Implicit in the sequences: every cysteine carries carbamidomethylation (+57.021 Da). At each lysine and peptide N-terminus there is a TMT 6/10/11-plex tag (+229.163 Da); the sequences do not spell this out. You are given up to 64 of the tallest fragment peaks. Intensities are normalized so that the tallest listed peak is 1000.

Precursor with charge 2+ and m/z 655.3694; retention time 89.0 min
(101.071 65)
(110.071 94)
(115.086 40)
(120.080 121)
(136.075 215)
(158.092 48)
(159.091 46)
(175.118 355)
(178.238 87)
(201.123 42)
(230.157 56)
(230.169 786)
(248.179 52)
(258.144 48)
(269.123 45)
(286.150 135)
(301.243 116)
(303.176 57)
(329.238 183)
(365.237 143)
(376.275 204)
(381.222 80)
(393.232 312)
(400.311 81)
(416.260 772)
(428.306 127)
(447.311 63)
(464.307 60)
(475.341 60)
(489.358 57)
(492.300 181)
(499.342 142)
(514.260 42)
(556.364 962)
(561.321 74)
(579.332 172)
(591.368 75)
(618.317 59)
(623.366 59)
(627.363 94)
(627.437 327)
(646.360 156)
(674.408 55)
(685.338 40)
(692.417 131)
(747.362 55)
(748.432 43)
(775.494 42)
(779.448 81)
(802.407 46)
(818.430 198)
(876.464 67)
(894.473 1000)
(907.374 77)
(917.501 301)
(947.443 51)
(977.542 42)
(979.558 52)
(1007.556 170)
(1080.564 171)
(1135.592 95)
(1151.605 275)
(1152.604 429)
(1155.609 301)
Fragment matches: 175.12: y1, 303.18: y2, 416.26: y3, 618.32: y5, 818.43: y7, 917.50: y8, 393.23: b1, 492.30: b2, 579.33: b3, 692.42: b4, 779.45: b5, 894.47: b6, 1007.56: b7, 158.09: y1-NH3, 286.15: y2-NH3, 514.26: y4-NH3, 561.32: b3-H2O, 674.41: b4-H2O, 876.46: b6-H2O, 365.24: a1, 464.31: a2, 979.56: a7, 646.36: prec-H2O++, 201.12: int. SL, 101.07: Imm-Q, 136.08: Imm-Y, 230.17: intact tag
Possible identities: {"YVSLSDLQR": 0.99}
Mods: only the fixed ones
Precursor error: +0.1 ppm
Share of listed intensity explained: 54%
Bond coverage: 8 of 8
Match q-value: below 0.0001
Source protein: glycerophosphocholine cholinephosphodiesterase (ENPP6, A0ABI7WY19)
Position in protein: 314-322
Residues the ladder does not order: none

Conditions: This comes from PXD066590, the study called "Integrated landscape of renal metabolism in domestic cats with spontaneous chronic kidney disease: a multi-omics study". The sample was obtained from Felis catus. Sample details: material: kidney cortex. Protease: trypsin. Mass spectrometer used: Orbitrap Fusion Lumos.